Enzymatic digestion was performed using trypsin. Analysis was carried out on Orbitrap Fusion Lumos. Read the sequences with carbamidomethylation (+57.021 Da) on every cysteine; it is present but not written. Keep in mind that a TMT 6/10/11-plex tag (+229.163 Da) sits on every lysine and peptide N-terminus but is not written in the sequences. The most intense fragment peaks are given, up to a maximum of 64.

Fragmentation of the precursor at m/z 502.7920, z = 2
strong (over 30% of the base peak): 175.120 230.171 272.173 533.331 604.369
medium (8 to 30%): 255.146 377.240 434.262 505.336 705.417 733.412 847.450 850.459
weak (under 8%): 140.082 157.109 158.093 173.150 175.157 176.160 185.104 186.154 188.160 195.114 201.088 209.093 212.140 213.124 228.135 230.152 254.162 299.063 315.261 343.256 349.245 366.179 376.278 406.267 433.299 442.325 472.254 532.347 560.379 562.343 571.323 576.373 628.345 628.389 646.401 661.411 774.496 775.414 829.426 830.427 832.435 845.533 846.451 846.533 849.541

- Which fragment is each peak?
  y1-H2O	157.109
y1-NH3	158.093
y1	175.120
int(AE)	201.088
int(GVA)	228.135
cleaved tag	230.171
y2-H2O	254.162
y2-NH3	255.146
y2	272.173
a1	349.245
b1	377.240
a2	406.267
b2	434.262
y4	472.254
a3	505.336
b3	533.331
y5	571.323
a4	576.373
b4	604.369
y6	628.345
a5	705.417
b5	733.412

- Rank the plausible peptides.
  1) FGVAEPR	99%

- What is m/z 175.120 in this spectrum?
  The signal at m/z 175.120 is annotated y1: the last residue (R), charge 1+.

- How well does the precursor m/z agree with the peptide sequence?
  The calculated m/z is 502.7900, so the error is +4.1 ppm.

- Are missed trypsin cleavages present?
  None present.

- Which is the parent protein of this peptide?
  Cytochrome c oxidase subunit 6C (Cox6c, Q9CPQ1), residues 40 to 46.